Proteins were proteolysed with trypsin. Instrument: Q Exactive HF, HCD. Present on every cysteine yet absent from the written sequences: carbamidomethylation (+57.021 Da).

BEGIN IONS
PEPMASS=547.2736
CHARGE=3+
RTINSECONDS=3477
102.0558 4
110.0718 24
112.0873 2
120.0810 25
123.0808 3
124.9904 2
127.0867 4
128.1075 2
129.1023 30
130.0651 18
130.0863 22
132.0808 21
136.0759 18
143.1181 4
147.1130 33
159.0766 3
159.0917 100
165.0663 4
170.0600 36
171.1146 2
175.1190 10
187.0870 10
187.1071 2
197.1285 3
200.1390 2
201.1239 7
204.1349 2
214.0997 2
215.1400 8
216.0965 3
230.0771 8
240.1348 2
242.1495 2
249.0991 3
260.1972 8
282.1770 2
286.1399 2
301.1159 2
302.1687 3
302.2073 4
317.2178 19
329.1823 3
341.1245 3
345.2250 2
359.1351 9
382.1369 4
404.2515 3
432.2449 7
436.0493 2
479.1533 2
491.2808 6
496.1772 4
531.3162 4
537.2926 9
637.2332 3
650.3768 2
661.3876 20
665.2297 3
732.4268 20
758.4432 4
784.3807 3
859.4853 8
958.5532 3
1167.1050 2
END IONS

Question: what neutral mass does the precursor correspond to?
1638.799 Da, obtained as 3 × (m/z − 1.00728).

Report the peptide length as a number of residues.
A total of 14 residues.

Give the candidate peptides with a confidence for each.
WNDEHVTNLVDGIK
Match probability: 0.99

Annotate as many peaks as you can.
147.1130 y1 +K | 260.1972 y2 +I | 317.2178 y3 +G | 432.2449 y4 +D | 531.3162 y5 +V | 758.4432 y7 +NL | 859.4853 y8 +T | 958.5532 y9 +V | 129.1023 y1-H2O | 130.0863 y1-NH3 | 665.2297 b5-NH3 | 286.1399 int(DGI) | 329.1823 int(TNL) | 382.1369 int(DEH) | 496.1772 int(NDEH) | 102.0558 imm(E) | 110.0718 imm(H) | 159.0917 imm(W)
Likely also present: DGWAGLSSGLK (2+, m/z 545.78): 359.1351 b3 | 404.2515 y4 | 491.2808 y5 | 661.3876 y7 | 732.4268 y8